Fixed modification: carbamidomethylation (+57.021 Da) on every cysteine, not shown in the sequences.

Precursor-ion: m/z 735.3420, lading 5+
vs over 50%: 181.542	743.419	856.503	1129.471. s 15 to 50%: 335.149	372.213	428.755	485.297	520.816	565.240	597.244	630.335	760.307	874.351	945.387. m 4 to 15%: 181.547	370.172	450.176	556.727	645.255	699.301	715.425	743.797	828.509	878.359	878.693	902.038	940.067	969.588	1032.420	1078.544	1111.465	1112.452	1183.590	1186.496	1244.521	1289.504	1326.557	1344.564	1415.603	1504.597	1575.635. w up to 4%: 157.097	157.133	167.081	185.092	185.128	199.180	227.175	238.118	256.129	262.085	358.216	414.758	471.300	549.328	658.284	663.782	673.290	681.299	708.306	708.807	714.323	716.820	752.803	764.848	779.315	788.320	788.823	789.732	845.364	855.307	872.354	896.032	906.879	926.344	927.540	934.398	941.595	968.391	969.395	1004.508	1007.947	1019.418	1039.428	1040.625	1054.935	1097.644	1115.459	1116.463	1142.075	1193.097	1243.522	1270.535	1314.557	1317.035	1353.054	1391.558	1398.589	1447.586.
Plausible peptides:
#1 RPYGVGLLIAGYD[-18.0106]DMGPHIFQTCPSANYFDCR - 0.40
#2 RPYGVGLLIAGYDD[-18.0106]MGPHIFQTCPSANYFDCR - 0.40
#3 something unlisted - 0.20
Marked peaks under the best match:
| m/z | ion |
|---|---|
| 856.503 | b8 |
| 1129.471 | y9 |
| 743.419 | b7 |
| 428.755 | b8(2+) |
| 565.240 | y9(2+) |
| 874.351 | y6 |
| 485.297 | b9(2+) |
| 335.149 | y2 |
| 597.244 | y4 |
| 520.816 | b10(2+) |
| 760.307 | y5 |
| 945.387 | y7 |
| 372.213 | b7(2+) |
| 630.335 | b6 |
| 969.588 | b9 |
| 828.509 | a8 |
| 878.693 | y22(3+) isotope |
| 1032.420 | y8 |
| 1112.452 | y9-NH3 |
| 645.255 | y10(2+) |
| 556.727 | y9-NH3(2+) |
| 1289.504 | y10 |
| 902.038 | y23(3+) |
| 878.359 | y22(3+) |
| 450.176 | y3 |
| 715.425 | a7 |
| 370.172 | int PSAN |
| 1183.590 | b22-H2O(2+) |
| 1111.465 | y9-H2O |
| 157.097 | int GV |
| 199.180 | int LL-CO |
| 157.133 | int IA-CO |
| 185.092 | int PS |
| 262.085 | int TC |
| 549.328 | b11(2+) |
| 1004.508 | b19(2+) |
| 167.081 | int PS-H2O |
| 1317.035 | y22(2+) |
| 1040.625 | b10 |
| 941.595 | a9 |
| 1097.644 | b11 |
| 238.118 | int PSA-H2O |
| 227.175 | int LL |
| 256.129 | int PSA |
| 1142.075 | b21(2+) |
| 185.128 | int IA |

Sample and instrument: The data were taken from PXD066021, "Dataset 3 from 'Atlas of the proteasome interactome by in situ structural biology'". This sample is of Homo sapiens origin. The sample: strain: HCT116; material: cells; genotype: RPN11 biotin-TEV tagged knock-in; treatment: in situ SDA UV crosslinking. Proteolysis was carried out with trypsin. Spectrometer: Orbitrap Eclipse.